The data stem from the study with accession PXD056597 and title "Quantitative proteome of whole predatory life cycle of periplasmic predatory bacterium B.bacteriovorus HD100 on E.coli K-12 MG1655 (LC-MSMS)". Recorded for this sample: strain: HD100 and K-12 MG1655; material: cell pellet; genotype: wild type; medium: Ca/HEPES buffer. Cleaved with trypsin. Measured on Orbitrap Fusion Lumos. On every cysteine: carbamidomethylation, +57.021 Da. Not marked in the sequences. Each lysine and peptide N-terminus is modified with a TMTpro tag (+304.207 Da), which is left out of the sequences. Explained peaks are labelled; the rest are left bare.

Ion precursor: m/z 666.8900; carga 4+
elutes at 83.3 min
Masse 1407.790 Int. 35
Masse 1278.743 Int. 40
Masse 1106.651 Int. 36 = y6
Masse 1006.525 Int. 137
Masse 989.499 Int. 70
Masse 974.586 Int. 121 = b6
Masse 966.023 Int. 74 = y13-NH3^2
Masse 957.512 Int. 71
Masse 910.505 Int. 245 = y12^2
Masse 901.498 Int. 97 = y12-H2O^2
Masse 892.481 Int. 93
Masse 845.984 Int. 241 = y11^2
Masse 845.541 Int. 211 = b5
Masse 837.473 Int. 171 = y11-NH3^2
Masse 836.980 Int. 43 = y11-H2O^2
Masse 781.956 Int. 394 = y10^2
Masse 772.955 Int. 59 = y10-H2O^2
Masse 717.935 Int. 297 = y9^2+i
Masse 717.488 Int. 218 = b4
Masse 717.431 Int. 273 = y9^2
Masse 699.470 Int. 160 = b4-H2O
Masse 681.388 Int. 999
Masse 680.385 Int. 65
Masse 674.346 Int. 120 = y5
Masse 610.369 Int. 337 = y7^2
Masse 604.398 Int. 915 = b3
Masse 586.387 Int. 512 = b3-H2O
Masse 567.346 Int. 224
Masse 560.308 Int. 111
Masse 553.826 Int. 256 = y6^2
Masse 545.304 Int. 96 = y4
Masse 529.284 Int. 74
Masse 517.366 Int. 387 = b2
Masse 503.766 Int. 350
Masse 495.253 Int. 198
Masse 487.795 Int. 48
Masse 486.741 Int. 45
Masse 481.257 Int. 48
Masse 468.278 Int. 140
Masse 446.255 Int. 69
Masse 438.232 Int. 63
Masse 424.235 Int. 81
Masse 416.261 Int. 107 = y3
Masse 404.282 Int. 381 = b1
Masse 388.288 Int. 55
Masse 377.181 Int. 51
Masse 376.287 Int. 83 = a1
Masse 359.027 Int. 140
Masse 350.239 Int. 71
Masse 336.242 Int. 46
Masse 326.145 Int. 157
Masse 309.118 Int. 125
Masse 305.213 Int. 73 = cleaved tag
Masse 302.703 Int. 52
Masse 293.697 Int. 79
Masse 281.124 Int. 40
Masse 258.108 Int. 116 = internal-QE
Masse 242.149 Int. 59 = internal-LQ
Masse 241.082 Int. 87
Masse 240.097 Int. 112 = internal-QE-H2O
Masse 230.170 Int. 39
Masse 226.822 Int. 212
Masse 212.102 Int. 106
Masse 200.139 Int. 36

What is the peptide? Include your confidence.
VLSLQEQETLIKEEIQR
Confidence: firm
Alternative assignments: -

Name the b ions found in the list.
b1, b2, b3, b4, b5 and b6.

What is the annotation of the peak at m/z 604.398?
m/z 604.398 = b3; the first 3 residues (VLS), charge 1+.

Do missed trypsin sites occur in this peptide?
Yes, 1; the enzyme did not cut after K12.